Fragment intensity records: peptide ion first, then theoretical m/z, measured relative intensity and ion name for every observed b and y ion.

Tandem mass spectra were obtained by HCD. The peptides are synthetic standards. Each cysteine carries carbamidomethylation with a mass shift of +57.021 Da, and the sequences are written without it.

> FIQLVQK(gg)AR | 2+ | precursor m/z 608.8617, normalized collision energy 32
peak 175.119 I=120 y1
peak 246.156 I=130 y2
peak 261.160 I=230 b2
peak 308.680 I=20 y4++
peak 358.214 I=40 y5++
peak 389.218 I=480 b3
peak 478.785 I=40 y7++
peak 488.294 I=230 y3
peak 502.302 I=100 b4
peak 601.371 I=30 b5
peak 616.353 I=789 y4
peak 715.421 I=949 y5
peak 828.505 I=919 y6
peak 956.564 I=999 y7
peak 1069.648 I=30 y8

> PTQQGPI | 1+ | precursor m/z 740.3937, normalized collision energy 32
peak 199.108 I=268 b2
peak 229.155 I=999 y2
peak 286.176 I=412 y3
peak 327.166 I=855 b3
peak 414.235 I=360 y4
peak 455.225 I=927 b4
peak 512.246 I=546 b5
peak 542.293 I=155 y5
peak 609.299 I=175 b6
peak 643.341 I=134 y6

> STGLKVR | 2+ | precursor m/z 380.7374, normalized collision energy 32
peak 175.119 I=160 y1
peak 189.087 I=110 b2
peak 246.108 I=40 b3
peak 258.187 I=60 y4++
peak 274.187 I=130 y2
peak 286.698 I=280 y5++
peak 337.221 I=310 y6++
peak 402.282 I=400 y3
peak 515.366 I=180 y4
peak 572.388 I=999 y5
peak 673.436 I=60 y6

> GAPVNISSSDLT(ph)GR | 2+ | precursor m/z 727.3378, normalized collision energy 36
peak 129.066 I=100 b2
peak 175.119 I=779 y1
peak 226.119 I=869 b3
peak 232.140 I=999 y2
peak 325.187 I=150 b4
peak 526.238 I=130 y4
peak 815.329 I=240 y7
peak 902.362 I=739 y8
peak 1015.446 I=220 y9
peak 1129.489 I=350 y10

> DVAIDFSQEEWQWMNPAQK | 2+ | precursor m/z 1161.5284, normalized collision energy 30
peak 215.103 I=539 b2
peak 275.171 I=130 y2
peak 286.140 I=799 b3
peak 399.224 I=50 b4
peak 443.261 I=999 y4
peak 514.251 I=100 b5
peak 557.304 I=390 y5
peak 661.319 I=100 b6
peak 688.345 I=220 y6
peak 748.351 I=30 b7
peak 874.424 I=330 y7
peak 876.410 I=100 b8
peak 1002.483 I=150 y8
peak 1188.562 I=130 y9
peak 1448.633 I=30 b12

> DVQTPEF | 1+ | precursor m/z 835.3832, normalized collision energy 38
peak 215.103 I=260 b2
peak 295.129 I=90 y2
peak 343.161 I=280 b3
peak 392.182 I=999 y3
peak 444.209 I=120 b4
peak 493.229 I=140 y4

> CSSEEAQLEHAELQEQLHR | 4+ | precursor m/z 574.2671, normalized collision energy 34
peak 156.593 I=55 y2++
peak 175.119 I=999 y1
peak 213.135 I=55 y3++
peak 248.070 I=347 b2
peak 312.178 I=611 y2
peak 335.102 I=83 b3
peak 341.685 I=83 y5++
peak 425.262 I=583 y3
peak 462.257 I=83 y7++
peak 553.320 I=638 y4
peak 567.960 I=83 y14+++
peak 593.187 I=83 b5
peak 630.826 I=638 y10++
peak 682.363 I=930 y5
peak 686.278 I=222 b12++
peak 695.347 I=222 y11++
peak 751.889 I=375 y12++
peak 810.422 I=375 y6
peak 815.918 I=97 y13++
peak 851.437 I=430 y14++
peak 915.958 I=347 y15++
peak 923.506 I=236 y7
peak 980.480 I=69 y16++
peak 1052.548 I=208 y8
peak 1123.585 I=278 y9
peak 1260.644 I=111 y10
peak 1389.687 I=69 y11

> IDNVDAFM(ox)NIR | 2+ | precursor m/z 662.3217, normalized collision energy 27
peak 175.119 I=90 y1
peak 229.118 I=220 b2
peak 288.203 I=30 y2
peak 343.161 I=549 b3
peak 402.246 I=90 y3
peak 442.230 I=120 b4
peak 491.245 I=20 y8++
peak 548.266 I=30 y9++
peak 549.281 I=150 y4
peak 557.257 I=50 b5
peak 628.294 I=20 b6
peak 696.350 I=300 y5
peak 767.387 I=300 y6
peak 882.414 I=999 y7
peak 981.482 I=140 y8
peak 1095.525 I=120 y9
peak 1210.552 I=120 y10

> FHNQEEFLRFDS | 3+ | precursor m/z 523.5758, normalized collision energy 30
peak 106.050 I=250 y1
peak 221.077 I=80 y2
peak 264.122 I=50 b4++
peak 285.135 I=529 b2
peak 328.643 I=110 b5++
peak 368.145 I=40 y3
peak 392.703 I=100 y6++
peak 393.164 I=30 b6++
peak 399.178 I=230 b3
peak 524.246 I=999 y4
peak 527.236 I=390 b4
peak 601.291 I=110 b9++
peak 637.330 I=949 y5
peak 656.279 I=420 b5
peak 674.825 I=70 b10++
peak 732.339 I=110 b11++
peak 784.399 I=979 y6
peak 785.321 I=210 b6
peak 913.441 I=250 y7
peak 932.390 I=60 b7

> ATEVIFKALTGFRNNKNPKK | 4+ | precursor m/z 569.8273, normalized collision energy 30
peak 147.113 I=40 y1
peak 173.092 I=270 b2
peak 302.135 I=80 b3
peak 372.261 I=70 y3
peak 401.203 I=60 b4
peak 486.303 I=20 y4
peak 496.620 I=20 y13+++
peak 514.287 I=10 b5
peak 539.318 I=80 y14+++
peak 566.324 I=20 b11++
peak 588.341 I=170 y15+++
peak 601.841 I=140 y10++
peak 626.035 I=390 y16+++
peak 652.365 I=250 y11++
peak 659.058 I=549 y17+++
peak 661.356 I=10 b6
peak 702.072 I=999 y18+++
peak 708.907 I=110 y12++
peak 735.755 I=470 y19+++
peak 744.426 I=350 y13++
peak 808.473 I=130 y14++
peak 860.488 I=40 b8
peak 882.007 I=180 y15++
peak 938.549 I=70 y16++

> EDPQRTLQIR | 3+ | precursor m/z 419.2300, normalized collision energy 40
peak 175.119 I=999 y1
peak 245.077 I=20 b2
peak 288.203 I=170 y2
peak 393.751 I=100 y6++
peak 416.262 I=230 y3
peak 457.780 I=260 y7++
peak 506.307 I=290 y8++
peak 529.346 I=120 y4
peak 630.393 I=200 y5

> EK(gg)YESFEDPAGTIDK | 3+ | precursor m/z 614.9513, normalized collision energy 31
peak 147.113 I=70 y1
peak 262.140 I=120 y2
peak 351.195 I=719 y7++
peak 372.188 I=100 b2
peak 375.224 I=70 y3
peak 376.167 I=10 b5++
peak 408.709 I=90 y8++
peak 476.271 I=50 y4
peak 533.293 I=300 y5
peak 535.251 I=70 b3
peak 604.330 I=320 y6
peak 664.294 I=40 b4
peak 701.383 I=999 y7
peak 751.326 I=130 b5
peak 816.410 I=340 y8
peak 898.394 I=140 b6
peak 945.452 I=140 y9
peak 1027.437 I=30 b7
peak 1142.464 I=40 b8

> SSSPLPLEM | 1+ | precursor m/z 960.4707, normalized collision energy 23
peak 279.101 I=20 y2
peak 359.156 I=10 b4
peak 472.240 I=80 b5
peak 489.238 I=999 y4
peak 569.293 I=20 b6
peak 602.322 I=10 y5
peak 682.377 I=140 b7
peak 699.375 I=360 y6
peak 786.407 I=100 y7
peak 811.420 I=210 b8